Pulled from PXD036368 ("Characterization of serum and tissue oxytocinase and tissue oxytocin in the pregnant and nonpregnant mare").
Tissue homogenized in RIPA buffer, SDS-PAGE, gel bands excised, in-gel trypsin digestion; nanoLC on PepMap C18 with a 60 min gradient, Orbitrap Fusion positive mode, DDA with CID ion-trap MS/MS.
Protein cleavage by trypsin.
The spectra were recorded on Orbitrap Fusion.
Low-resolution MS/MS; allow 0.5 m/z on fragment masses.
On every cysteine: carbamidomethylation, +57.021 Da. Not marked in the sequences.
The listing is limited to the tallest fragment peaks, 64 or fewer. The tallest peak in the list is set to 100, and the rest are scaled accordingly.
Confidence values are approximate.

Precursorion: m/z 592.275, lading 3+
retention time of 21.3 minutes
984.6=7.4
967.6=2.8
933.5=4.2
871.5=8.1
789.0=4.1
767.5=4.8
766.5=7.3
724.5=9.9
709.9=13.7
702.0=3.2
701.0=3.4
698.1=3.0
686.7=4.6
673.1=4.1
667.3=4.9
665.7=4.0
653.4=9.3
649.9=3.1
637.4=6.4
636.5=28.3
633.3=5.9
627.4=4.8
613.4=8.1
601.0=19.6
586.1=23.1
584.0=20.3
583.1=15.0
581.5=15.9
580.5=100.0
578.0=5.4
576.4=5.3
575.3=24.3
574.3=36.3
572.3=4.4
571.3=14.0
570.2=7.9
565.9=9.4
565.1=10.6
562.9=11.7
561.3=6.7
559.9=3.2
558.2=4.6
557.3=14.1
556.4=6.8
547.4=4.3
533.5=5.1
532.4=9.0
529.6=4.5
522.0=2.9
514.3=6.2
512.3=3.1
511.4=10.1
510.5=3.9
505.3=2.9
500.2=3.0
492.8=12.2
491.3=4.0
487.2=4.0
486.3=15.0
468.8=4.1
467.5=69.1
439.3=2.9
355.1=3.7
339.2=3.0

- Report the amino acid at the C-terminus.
  R (arginine).

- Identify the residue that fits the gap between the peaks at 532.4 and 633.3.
  The peaks are 100.9 apart, matching threonine (T) with residue mass 101.0.

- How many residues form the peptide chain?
  15 residues.

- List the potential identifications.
  ENLM(+15.99)ASDHLDTPM(+15.99)LR
ID confidence: confident, 99%
Close rivals: none in contention

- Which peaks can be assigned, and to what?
  y4: 532.4
y5: 633.3
y10++: 601.0
y11++: 636.5
y12++: 709.9
y13++: 766.5
y13+++: 511.4
b3-H2O: 339.2
b4-H2O: 486.3
b10-H2O++: 562.9
b11-H2O++: 613.4
y9++ or b5-H2O: 557.3

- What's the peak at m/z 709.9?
  That's y12++ at m/z 709.9, in other words the last 12 residues (MASDHLDTPMLR), charge 2+.

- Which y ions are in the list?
  y4, y5, y10, y11, y12 and y13.

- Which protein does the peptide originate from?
  Integrin beta (ITGB4, A0A9L0RKR0), residues 767 to 781.

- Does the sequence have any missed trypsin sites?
  None present.